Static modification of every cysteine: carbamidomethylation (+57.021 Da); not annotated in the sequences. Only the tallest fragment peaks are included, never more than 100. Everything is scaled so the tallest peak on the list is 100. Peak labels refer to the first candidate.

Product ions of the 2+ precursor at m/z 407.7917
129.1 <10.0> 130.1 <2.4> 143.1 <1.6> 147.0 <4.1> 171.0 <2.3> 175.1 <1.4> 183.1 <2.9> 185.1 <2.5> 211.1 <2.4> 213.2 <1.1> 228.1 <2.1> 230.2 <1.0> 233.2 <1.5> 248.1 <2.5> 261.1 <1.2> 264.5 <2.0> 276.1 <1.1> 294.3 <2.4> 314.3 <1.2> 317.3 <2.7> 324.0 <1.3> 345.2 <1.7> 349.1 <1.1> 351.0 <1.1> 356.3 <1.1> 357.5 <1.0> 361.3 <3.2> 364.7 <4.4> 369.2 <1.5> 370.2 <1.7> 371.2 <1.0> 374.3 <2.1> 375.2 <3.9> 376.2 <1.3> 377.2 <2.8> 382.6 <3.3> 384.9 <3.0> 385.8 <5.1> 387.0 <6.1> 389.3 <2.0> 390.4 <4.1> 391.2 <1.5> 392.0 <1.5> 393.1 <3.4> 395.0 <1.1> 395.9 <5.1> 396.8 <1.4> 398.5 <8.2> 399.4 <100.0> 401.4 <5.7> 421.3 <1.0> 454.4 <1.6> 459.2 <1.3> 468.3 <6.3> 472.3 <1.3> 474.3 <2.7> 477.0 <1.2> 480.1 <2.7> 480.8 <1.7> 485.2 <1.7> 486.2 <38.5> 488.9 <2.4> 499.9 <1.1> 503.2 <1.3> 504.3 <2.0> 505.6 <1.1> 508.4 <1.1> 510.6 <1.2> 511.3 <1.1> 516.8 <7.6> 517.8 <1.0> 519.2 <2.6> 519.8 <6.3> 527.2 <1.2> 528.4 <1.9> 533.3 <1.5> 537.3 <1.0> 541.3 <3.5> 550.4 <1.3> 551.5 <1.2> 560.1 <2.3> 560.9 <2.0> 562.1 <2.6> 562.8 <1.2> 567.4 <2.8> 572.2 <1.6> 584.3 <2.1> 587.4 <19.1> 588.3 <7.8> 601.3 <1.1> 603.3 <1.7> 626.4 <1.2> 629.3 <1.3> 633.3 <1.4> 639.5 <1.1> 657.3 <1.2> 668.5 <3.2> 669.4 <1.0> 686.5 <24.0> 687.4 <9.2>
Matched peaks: y1-18 (129.1), y1 (147.0), b2-17 (211.1), b2 (228.1), y2 (248.1), y3 (361.3), precursor-18^2 (398.5), y4 (474.3), b5 (567.4), y5 (587.4), y5 M+1 (588.3), y6 (686.5), y6 M+1 (687.4)
Best hit: KVLLITK
How sure: very high
Runners-up: -
Molecular formula: C39H75N9O9
Theoretical neutral mass: 813.5688 Da
Error: +0.1 ppm
Share of listed intensity explained: 23%
Backbone bonds with an ion: 6 of 6
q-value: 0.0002
Organism: Chlamydomonas reinhardtii
Precursor neutral mass: 813.569 Da
Order not fixed by the main ion series: none

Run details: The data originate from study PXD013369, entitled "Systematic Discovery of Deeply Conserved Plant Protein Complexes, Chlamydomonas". Source species: Chlamydomonas reinhardtii. Sample conditions: run type: fraction series; strain: UTEX 2337 (cell wall-less); material: whole cells; extract: nuclear extract (CelLytic PN kit); method: size exclusion fractionation (BioSep-SEC-s4000), Orbitrap Fusion; fraction: 14. The peptides come from proteins digested with trypsin. Fragments were measured at unit resolution, so match them within 0.5 m/z.